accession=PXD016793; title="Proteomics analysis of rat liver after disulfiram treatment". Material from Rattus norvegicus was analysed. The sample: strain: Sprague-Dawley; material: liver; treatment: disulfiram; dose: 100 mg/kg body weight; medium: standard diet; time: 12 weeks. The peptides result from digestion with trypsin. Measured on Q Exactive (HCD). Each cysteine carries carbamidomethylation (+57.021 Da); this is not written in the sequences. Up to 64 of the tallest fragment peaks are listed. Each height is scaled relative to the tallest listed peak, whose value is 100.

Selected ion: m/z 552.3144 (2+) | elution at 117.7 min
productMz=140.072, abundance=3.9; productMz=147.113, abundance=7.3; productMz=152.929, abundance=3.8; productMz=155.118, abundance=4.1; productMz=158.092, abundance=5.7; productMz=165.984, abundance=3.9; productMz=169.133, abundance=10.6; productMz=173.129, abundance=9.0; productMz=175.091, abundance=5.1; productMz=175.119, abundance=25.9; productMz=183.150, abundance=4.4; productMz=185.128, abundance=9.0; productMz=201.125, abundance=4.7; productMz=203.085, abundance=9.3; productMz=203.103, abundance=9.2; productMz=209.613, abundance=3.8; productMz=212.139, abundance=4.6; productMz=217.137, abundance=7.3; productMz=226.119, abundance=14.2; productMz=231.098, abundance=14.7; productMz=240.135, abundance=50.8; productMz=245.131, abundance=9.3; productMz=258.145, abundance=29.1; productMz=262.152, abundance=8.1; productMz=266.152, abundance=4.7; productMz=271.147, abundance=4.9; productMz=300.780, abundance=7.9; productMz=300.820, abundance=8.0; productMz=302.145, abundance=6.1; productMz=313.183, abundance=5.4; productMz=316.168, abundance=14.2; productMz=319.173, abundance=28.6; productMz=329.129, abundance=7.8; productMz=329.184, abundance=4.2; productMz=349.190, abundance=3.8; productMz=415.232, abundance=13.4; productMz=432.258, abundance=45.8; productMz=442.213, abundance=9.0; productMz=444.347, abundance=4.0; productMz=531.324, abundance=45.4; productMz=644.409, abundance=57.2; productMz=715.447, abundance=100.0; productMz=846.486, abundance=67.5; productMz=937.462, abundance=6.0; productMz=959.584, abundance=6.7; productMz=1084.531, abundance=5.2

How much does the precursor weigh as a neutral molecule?
1102.614 Da = 2 × (m/z − 1.00728).

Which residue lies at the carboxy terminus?
Arginine, written R.

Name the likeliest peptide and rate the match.
GSIMALVIGSR (confidence 99%)

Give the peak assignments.
175.119 = y1 +R, 262.152 = y2 +S, 319.173 = y3 +G, 432.258 = y4 +I, 531.324 = y5 +V, 644.409 = y6 +L, 715.447 = y7 +A, 846.486 = y8 +M, 258.145 = b3 +GSI, 158.092 = y1-NH3, 302.145 = y3-NH3, 415.232 = y4-NH3, 240.135 = b3-H2O, 442.213 = b5-H2O, 173.129 = internal SI-CO, 175.091 = internal MA-CO, 185.128 = internal AL, 201.125 = internal SI, 203.085 = internal MA, 217.137 = internal IM-CO, 245.131 = internal IM, 316.168 = internal IMA

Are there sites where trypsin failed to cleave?
No site was missed.

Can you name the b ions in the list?
b3.